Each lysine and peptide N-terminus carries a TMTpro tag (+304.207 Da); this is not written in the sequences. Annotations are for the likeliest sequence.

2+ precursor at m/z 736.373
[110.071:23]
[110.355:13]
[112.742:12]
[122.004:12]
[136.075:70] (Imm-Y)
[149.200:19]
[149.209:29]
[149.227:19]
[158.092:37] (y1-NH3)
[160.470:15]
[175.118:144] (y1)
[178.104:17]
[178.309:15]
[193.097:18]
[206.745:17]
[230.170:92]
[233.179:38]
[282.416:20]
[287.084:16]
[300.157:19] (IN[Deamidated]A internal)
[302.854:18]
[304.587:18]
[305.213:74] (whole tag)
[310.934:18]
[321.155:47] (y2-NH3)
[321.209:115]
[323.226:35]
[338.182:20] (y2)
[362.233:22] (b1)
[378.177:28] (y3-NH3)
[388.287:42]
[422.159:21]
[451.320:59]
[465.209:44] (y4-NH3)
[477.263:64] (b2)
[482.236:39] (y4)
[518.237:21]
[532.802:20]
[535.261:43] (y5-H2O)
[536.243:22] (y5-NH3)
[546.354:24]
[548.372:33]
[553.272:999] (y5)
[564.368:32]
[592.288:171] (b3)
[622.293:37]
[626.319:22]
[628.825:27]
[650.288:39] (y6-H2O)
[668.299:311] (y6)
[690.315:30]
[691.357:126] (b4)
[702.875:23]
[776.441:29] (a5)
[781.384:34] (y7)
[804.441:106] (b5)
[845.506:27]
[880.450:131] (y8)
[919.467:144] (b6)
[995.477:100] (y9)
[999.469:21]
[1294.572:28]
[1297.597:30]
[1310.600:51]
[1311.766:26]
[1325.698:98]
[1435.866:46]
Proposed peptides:
  GDDVIN[Deamidated]ASGYR [secure, 99%]
Modified residues: deamidation on N6
Elemental formula: C56[13C]7H99N15[15N]2O23
Bonds covered: 9 of 10
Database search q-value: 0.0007
Protein's organism: Mus musculus
Order not fixed by the main ion series: S8-G9

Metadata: Taxonomy: Mus musculus. Sample conditions: strain: C57BL/6J; genotype: wild type; mixed in run: ages 6, 15, 24 and 30 months. Cleavage enzyme: trypsin. Instrument for these spectra: Orbitrap Fusion Lumos.